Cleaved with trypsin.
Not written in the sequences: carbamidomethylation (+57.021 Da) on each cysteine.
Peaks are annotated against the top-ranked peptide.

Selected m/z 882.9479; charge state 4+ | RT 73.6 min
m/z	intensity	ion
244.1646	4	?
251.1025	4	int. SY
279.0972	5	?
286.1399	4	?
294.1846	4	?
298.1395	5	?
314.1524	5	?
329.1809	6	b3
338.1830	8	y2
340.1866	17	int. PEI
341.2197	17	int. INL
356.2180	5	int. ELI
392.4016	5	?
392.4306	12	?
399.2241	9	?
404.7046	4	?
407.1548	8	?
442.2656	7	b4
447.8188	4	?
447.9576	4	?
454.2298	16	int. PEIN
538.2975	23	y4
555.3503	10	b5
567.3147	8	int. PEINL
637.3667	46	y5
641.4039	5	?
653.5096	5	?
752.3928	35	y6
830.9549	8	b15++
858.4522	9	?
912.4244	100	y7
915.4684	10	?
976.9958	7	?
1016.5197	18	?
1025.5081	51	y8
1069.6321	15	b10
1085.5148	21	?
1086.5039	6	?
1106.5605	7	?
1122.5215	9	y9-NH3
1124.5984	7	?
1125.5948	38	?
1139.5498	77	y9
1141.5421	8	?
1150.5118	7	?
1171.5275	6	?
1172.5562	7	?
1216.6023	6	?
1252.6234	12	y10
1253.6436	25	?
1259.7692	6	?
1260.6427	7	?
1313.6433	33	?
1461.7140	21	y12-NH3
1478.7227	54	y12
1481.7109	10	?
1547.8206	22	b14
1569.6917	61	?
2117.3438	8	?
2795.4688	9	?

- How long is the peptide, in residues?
  30 residues long.

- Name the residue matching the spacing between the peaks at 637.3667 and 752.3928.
  The peaks are 115.0261 apart, matching aspartate (D) with residue mass 115.0269.

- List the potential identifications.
  AKELITGISRPSYMIMCVPEINLCDVSLYR, 0.99

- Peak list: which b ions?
  b3, b4, b5, b10, b14 and b15.